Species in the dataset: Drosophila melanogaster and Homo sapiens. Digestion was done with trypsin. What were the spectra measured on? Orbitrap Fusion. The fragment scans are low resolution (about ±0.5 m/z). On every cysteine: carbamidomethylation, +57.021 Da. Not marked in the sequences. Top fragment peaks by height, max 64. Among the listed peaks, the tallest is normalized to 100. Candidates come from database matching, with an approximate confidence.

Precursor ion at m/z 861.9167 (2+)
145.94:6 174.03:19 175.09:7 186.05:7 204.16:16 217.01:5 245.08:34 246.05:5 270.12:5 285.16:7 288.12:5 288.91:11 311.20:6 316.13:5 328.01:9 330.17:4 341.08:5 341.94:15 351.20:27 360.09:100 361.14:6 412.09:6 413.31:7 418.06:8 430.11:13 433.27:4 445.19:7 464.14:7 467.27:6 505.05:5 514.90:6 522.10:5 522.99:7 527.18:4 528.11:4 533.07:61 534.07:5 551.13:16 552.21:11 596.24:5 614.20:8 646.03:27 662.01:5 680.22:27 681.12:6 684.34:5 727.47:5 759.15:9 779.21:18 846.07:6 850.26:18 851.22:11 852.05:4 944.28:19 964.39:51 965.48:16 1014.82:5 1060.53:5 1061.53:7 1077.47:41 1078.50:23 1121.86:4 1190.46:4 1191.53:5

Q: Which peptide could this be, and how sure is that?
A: (+42.01)-MDEDILNAVESLFGK, near certain

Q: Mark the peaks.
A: y(2) = 204.16, y(3) = 351.20, y(4) = 464.14, y(5) = 551.13, y(6) = 680.22, y(7) = 779.21, y(8) = 850.26, y(9) = 964.39, y(10) = 1077.47, y(11) = 1190.46, b(1) = 174.03, b(2) = 288.91, b(3) = 418.06, b(4) = 533.07, b(5) = 646.03, b(6) = 759.15, b(8) = 944.28, y(2)-H2O = 186.05, y(10)-NH3 = 1060.53, b(4)-H2O = 514.90, a(1) = 145.94, a(4) = 505.05, b(4) isotope = 534.07, y(6) isotope = 681.12, y(8) isotope = 851.22, y(9) isotope = 965.48, y(10) isotope = 1078.50